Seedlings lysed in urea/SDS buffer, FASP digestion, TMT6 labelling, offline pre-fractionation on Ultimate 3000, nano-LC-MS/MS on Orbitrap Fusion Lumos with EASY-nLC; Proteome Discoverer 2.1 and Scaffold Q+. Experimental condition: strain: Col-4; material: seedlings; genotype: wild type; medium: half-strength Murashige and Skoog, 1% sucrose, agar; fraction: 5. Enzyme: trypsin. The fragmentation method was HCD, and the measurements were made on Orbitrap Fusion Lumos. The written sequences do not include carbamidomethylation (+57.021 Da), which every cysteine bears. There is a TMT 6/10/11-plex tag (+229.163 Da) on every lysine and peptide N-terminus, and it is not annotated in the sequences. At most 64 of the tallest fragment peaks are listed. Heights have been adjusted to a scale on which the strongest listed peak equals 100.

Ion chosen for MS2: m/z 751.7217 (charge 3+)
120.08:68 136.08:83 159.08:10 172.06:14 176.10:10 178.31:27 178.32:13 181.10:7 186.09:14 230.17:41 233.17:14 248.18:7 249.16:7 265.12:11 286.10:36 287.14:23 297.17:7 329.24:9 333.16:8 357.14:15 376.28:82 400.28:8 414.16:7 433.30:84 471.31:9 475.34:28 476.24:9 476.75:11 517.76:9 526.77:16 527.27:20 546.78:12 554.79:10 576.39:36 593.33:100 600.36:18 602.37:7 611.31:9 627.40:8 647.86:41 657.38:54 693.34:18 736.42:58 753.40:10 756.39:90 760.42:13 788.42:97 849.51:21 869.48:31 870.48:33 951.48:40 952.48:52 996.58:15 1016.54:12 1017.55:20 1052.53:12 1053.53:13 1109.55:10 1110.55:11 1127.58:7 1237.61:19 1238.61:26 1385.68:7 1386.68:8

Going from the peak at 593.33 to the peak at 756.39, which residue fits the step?
The spacing of 163.06 matches tyrosine (Y), whose residue mass is 163.06.

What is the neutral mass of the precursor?
By the relation M = (m/z − 1.00728) × 3, M is 2252.143 Da.

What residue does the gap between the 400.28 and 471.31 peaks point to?
Measured gap 71.03 versus residue mass 71.04: a match to alanine (A).

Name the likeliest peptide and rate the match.
1. VAAEGMYTGQFLYCGK, 99%

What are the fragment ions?
593.33 [y3] | 788.42 [b6] | 756.39 [y4] | 433.30 [y2] | 136.08 [imm(Y)] | 376.28 [y1] | 120.08 [imm(F)] | 657.38 [b5] | 230.17 [whole tag] | 951.48 [b7] | 870.48 [y5 13C] | 869.48 [y5] | 1238.61 [b10 13C] | 287.14 [int TGQ] | 1237.61 [b10] | 600.36 [b4] | 186.09 [int GQ] | 1053.53 [b8 13C] | 760.42 [a6] | 1052.53 [b8] | 1016.54 [y6] | 1110.55 [b9 13C] | 265.12 [int YT] | 159.08 [int TG] | 1109.55 [b9] | 329.24 [b1] | 471.31 [b3] | 333.16 [int GQF] | 400.28 [b2] | 297.17 [y3++] | 1127.58 [y7-NH3]

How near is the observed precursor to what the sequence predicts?
Error in ppm: +2.5 (calculated m/z 751.7198).

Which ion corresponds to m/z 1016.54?
Peak at m/z 1016.54, assigned y6: the last 6 residues (FLYCGK), charge 1+.